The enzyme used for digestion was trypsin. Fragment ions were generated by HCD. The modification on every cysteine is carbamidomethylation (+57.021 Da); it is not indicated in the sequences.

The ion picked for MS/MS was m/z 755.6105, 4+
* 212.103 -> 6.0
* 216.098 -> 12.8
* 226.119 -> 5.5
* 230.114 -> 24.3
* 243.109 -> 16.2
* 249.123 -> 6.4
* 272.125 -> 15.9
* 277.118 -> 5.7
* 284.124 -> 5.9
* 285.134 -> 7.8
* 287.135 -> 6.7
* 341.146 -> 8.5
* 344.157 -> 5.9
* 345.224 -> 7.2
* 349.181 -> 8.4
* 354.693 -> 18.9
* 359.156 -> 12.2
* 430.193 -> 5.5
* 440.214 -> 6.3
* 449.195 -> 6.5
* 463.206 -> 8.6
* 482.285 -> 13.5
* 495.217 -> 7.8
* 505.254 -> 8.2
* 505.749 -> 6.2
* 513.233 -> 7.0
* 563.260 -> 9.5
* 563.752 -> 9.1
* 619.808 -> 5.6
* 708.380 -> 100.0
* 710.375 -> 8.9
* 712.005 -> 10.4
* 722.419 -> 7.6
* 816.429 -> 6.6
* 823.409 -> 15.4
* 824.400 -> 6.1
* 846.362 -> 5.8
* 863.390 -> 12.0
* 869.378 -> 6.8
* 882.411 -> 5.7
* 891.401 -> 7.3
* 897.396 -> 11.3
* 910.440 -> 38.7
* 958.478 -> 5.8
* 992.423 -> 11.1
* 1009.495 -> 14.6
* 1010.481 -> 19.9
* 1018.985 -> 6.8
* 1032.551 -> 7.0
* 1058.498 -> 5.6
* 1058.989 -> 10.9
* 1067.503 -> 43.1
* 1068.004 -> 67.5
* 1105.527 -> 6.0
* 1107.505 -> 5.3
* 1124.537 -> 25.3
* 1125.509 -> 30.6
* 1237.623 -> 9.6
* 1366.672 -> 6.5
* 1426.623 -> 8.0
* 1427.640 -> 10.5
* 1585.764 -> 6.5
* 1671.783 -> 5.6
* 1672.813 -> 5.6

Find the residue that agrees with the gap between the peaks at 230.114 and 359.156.
With a residue mass of 129.043, glutamate (E) matches the gap of 129.042.

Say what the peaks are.
345.224 (y3 +VAR) | 482.285 (y4 +H) | 708.380 (y6 +PE) | 354.693 (y6++) | 823.409 (y7 +D) | 910.440 (y8 +S) | 1009.495 (y9 +V) | 505.254 (y9++) | 1124.537 (y10 +D) | 1237.623 (y11 +I) | 1366.672 (y12 +E) | 1671.783 (y15 +SAF) | 1018.985 (y19++) | 1067.503 (y20++ +P) | 712.005 (y20+++) | 230.114 (b3 +SAA) | 359.156 (b4 +E) | 430.193 (b5 +A) | 1107.505 (y10-NH3) | 1058.498 (y20-H2O++) | 1058.989 (y20-NH3++) | 212.103 (b3-H2O) | 341.146 (b4-H2O) | 513.233 (b6-H2O) | 243.109 (int. AGN) | 249.123 (int. FE-CO) | 272.125 (int. AAE) | 277.118 (int. FE) | 344.157 (int. TAGN) | 463.206 (int. PGNGH) | 1068.004 (y20++ isotope)

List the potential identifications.
SAAEATAGNLPGNGHSAFEIDVSDPEHVAR (very high, 99%)

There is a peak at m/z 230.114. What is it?
m/z 230.114, ion b3, the first 3 residues (SAA), charge 1+.

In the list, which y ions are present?
y3, y4, y6, y7, y8, y9, y10, y11, y12, y15, y19 and y20.

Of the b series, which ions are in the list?
b3, b4 and b5.